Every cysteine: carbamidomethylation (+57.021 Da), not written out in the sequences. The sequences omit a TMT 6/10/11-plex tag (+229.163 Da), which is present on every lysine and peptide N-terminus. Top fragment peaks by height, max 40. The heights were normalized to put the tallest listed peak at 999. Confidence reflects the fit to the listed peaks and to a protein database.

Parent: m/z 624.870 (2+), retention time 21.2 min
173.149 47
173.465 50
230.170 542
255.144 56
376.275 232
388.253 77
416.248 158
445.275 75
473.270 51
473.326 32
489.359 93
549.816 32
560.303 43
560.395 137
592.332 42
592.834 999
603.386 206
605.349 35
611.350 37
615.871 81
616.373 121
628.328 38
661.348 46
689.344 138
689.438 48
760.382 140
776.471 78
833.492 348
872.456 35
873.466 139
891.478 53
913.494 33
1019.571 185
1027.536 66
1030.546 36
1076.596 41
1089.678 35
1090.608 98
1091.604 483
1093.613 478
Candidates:
- WGSEALK (prob. 0.99)
Modifications: only the fixed ones
Chemical formula: C52[13C]8H95N11[15N]2O15
Cleavages seen: 6 of 6
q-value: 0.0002
Protein match: Short/branched chain specific acyl-CoA dehydrogenase, mitochondrial (CTHT_0037110, G0S7P9)
Location: 154-160
Order not fixed by the main ion series: none
Assignments: {"intact tag": 230.170, "y1": 376.275, "a1": 388.253, "b1": 416.248, "a2": 445.275, "b2": 473.270, "y2": 489.359, "b3": 560.303, "y3": 560.395, "a4": 661.348, "b4": 689.344, "y4": 689.438, "b5": 760.382, "y5": 776.471, "y6": 833.492, "b6": 873.466}

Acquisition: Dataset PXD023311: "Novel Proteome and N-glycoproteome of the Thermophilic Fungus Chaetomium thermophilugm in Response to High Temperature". Material from Thermochaetoides thermophila was analysed. Sample details: strain: CGMCC 3.17990; material: mycelium; medium: CCM medium; time: 3 days growth; temperature: 30, 50 and 55 °C mixed in one TMT set; fraction: 9. The peptides come from proteins digested with trypsin. Instrument: Q Exactive Plus (fragmentation by HCD).